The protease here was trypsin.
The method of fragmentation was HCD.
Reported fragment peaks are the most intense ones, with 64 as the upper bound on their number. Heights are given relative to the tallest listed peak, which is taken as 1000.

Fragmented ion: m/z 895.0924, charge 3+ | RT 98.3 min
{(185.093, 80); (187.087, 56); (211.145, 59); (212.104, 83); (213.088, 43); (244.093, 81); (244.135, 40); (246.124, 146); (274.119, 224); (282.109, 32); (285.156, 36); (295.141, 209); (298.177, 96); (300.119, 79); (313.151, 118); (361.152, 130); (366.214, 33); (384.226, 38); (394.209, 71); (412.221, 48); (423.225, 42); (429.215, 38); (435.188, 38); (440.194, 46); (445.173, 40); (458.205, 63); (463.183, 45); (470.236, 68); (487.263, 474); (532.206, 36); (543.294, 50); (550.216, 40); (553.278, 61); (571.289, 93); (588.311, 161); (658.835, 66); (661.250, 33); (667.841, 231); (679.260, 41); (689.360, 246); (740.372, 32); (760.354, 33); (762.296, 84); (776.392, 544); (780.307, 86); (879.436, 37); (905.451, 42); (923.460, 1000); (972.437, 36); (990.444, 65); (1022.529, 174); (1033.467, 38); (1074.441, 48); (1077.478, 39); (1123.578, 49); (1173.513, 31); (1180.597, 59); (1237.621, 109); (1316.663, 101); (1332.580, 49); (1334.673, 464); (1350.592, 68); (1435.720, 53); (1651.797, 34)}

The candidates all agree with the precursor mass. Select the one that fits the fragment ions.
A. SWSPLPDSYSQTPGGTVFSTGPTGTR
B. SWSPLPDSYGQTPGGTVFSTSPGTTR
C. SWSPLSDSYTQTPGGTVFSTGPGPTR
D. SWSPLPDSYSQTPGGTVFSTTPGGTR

D fits best.

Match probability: 0.99
Matched peaks: internal SP = 185.09 | internal PL = 211.15 | internal PGG = 212.10 | internal PD = 213.09 | y5^2 = 244.14 | a2 = 246.12 | b2 = 274.12 | internal PDS-H2O = 282.11 | internal SPL = 298.18 | internal PDS = 300.12 | internal TPGG = 313.15 | b3 = 361.15 | internal PGGTV = 412.22 | internal PLPD = 423.23 | b4-H2O = 440.19 | b4 = 458.21 | internal PDSY = 463.18 | y5-NH3 = 470.24 | y5 = 487.26 | a5 = 543.29 | internal PDSYS = 550.22 | b5-H2O = 553.28 | b5 = 571.29 | y6 = 588.31 | y14-H2O^2 = 658.84 | y14^2 = 667.84 | y7 = 689.36 | y8 = 776.39 | y9-H2O = 905.45 | y9 = 923.46 | y10 = 1022.53 | b9 = 1033.47 | y11 = 1123.58 | y12 = 1180.60 | y13 = 1237.62 | y14-H2O = 1316.66 | b12-NH3 = 1332.58 | y14 = 1334.67 | y15 = 1435.72